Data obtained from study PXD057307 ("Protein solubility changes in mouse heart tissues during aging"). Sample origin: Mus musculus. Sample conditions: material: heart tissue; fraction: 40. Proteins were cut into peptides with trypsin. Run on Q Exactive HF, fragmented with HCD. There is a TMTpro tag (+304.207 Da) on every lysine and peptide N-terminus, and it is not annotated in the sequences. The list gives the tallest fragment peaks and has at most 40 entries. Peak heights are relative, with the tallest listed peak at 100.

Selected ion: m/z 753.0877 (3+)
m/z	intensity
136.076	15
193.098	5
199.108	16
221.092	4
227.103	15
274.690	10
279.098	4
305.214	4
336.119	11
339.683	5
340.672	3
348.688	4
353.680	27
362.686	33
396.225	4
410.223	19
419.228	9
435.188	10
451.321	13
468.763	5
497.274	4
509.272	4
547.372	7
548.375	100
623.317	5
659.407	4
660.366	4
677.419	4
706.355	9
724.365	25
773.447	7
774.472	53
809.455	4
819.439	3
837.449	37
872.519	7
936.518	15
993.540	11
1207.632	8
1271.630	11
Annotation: 451.321 y1 +K, 548.375 y2 +P, 274.690 y2++, 677.419 y3 +E, 774.472 y4 +P, 509.272 b2 +GM[+15.9949], 623.317 b3 +N, 724.365 b4 +T, 837.449 b5 +L, 936.518 b6 +V, 993.540 b7 +G, 1271.630 b9 +YD, 659.407 y3-H2O, 809.455 y12-NH3++, 660.366 b4-CH4SO, 706.355 b4-H2O, 773.447 b5-CH4SO, 819.439 b5-H2O, 872.519 b6-CH4SO, 1207.632 b9-CH4SO, 193.098 internal-GY-CO, 199.108 internal-PE-CO, 221.092 internal-GY, 227.103 internal-PE, 279.098 internal-YD, 336.119 internal-GYD, 435.188 internal-VGYD, 136.076 imm. Y, 305.214 whole tag
First choice: GM[+15.9949]NTLVGYDLVPEPK, near certain, 99%
Chemical formula: C89[13C]14H167N19[15N]4O30S | Monoisotopic mass: 2256.2321 Da | Explained intensity: 77% | Cleavages seen: 11 of 14 | From protein: Cytochrome c oxidase subunit 5A, mitochondrial (Cox5a, P12787) | Position in protein: 69-83 | Species: Mus musculus | Order not shown by the fragments: G1-M2, Y8-D9, L10-V11